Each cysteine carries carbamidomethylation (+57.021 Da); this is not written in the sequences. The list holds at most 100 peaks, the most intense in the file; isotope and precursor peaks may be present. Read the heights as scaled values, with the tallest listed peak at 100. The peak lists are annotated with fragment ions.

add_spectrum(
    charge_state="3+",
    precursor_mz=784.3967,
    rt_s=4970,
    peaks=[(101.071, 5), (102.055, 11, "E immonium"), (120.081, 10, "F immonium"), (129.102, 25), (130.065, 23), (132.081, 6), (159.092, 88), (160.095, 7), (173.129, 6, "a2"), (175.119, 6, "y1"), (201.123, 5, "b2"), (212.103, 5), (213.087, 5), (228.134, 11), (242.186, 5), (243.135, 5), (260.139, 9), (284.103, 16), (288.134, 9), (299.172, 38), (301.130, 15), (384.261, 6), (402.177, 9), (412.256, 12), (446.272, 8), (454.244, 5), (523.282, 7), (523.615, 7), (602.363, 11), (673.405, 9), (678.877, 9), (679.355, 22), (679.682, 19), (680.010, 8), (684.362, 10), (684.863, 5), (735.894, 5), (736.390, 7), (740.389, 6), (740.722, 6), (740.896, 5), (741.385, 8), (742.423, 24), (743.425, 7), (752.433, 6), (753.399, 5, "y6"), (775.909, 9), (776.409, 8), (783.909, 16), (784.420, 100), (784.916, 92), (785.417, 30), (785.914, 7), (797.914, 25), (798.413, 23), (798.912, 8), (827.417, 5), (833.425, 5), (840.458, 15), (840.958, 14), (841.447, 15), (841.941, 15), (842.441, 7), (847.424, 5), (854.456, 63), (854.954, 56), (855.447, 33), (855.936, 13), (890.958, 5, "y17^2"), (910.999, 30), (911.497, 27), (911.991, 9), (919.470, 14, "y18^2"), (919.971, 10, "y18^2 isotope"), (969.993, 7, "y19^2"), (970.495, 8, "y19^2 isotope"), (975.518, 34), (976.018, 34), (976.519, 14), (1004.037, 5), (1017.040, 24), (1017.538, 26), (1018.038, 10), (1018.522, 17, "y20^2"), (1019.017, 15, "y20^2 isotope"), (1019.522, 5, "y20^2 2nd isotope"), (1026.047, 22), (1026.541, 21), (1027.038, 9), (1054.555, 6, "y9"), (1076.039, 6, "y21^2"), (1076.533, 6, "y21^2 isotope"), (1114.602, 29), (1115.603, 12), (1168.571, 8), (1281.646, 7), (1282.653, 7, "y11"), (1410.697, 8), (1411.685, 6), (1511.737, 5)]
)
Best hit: VTDPTGAGGAEIDITTVEKSFSR
Reliability: 90%
Theoretical neutral mass: 2350.1652 Da | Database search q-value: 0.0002 | Stretches of unproven order: V1-T2, A7-I12, D13-I14, T15-V17, E18-S22

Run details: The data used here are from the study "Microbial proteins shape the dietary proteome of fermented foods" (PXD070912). The protein sample was treated with trypsin for digestion. Spectra from Orbitrap Exploris 480, fragmentation method HCD.